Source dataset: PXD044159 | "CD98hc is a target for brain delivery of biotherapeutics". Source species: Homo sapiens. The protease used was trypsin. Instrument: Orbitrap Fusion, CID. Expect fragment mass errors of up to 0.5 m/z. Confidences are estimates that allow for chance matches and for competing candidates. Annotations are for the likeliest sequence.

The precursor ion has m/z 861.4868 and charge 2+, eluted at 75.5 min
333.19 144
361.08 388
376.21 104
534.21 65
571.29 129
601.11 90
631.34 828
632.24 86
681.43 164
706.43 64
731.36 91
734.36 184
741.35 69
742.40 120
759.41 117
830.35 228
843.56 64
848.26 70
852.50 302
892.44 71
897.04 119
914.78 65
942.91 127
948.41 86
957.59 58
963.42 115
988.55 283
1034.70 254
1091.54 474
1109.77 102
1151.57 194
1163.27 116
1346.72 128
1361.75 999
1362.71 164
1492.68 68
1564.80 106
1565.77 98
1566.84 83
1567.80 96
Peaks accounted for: 376.21 [y1], 534.21 [y3], 631.34 [y4], 759.41 [y5], 830.35 [y6], 988.55 [y8], 1151.57 [y9], 1361.75 [y11], 681.43 [y11++], 361.08 [b1], 571.29 [b3], 734.36 [b4], 892.44 [b6], 963.42 [b7], 1091.54 [b8], 1346.72 [b11], 741.35 [y5-H2O], 742.40 [y5-NH3], 333.19 [a1], 706.43 [a4], 852.50 [precursor-H2O++], 632.24 [y4 iso1], 1362.71 [y11 iso1]
First choice: [+229.1629]-MPIYGTAQPSAK[+229.1629], probability 99%
Modifications: a TMT 6/10/11-plex tag on the N-terminus and a TMT 6/10/11-plex tag on K12 | Matched intensity: 76% | From protein: Paladin (PALD1, Q9ULE6) | Protein's organism: Homo sapiens | Neutral mass: 1720.959 Da | Stretches of unproven order: P2-I3, G5-T6, S10-A11